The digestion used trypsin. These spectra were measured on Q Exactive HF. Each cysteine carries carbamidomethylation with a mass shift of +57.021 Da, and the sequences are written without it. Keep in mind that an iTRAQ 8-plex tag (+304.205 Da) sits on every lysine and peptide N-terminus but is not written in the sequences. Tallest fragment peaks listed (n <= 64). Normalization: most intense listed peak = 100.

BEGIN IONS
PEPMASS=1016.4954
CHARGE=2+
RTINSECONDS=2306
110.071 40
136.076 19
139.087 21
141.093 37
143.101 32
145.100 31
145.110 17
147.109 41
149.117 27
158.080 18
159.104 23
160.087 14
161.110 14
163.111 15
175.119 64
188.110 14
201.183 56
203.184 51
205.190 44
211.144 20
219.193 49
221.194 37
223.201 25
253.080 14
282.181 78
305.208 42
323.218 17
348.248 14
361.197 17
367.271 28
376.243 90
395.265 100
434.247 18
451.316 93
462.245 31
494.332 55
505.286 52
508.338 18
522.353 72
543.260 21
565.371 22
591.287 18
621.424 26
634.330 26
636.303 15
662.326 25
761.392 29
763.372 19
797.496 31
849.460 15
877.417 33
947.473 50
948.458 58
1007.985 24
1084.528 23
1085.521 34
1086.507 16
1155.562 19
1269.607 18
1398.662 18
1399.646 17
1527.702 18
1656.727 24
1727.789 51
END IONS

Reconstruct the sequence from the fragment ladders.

The precursor at m/z 1016.4954, charge 2+, has a neutral mass of 2030.976 Da.

y-ion series, C-terminus onward, starting at 19.018 (water plus a proton):
y1 175.119: +156.101 = R
y2 361.197: +186.078 = W
y3 462.245: +101.048 = T
y4 591.287: +129.042 = E
y5 662.326: +71.039 = A
y6 761.392: +99.066 = V
y7 947.473: +186.081 = W
y8 1084.528: +137.055 = H
y9 1155.562: +71.034 = A
y10 1269.607: +114.045 = N
y11 1398.662: +129.055 = E
y12 1527.702: +129.040 = E
y13 1656.727: +129.025 = E
Delta (MH+ - last y): 375.26 = A with the terminal +304.21

b series, N-terminal residue first, counted from a proton (1.007):
b1 376.243: +375.236 = A with the terminal +304.21
b2 505.286: +129.043 = E
b3 634.330: +129.044 = E
b4 763.372: +129.042 = E
b5 877.417: +114.045 = N
b6 948.458: +71.041 = A
b7 1085.521: +137.063 = H

Match = AEEENAHWVAETWR, mass (calc.) = 2030.975 Da.

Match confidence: 99%
Assigned peaks: 175.119 is y1; 361.197 is y2; 462.245 is y3; 591.287 is y4; 662.326 is y5; 761.392 is y6; 947.473 is y7; 1084.528 is y8; 1155.562 is y9; 1269.607 is y10; 1398.662 is y11; 1527.702 is y12; 1656.727 is y13; 376.243 is b1; 505.286 is b2; 634.330 is b3; 763.372 is b4; 877.417 is b5; 948.458 is b6; 1085.521 is b7; 543.260 is b7 2+; 636.303 is b8 2+; 348.248 is a1; 1007.985 is p-NH3 2+; 110.071 is Imm-H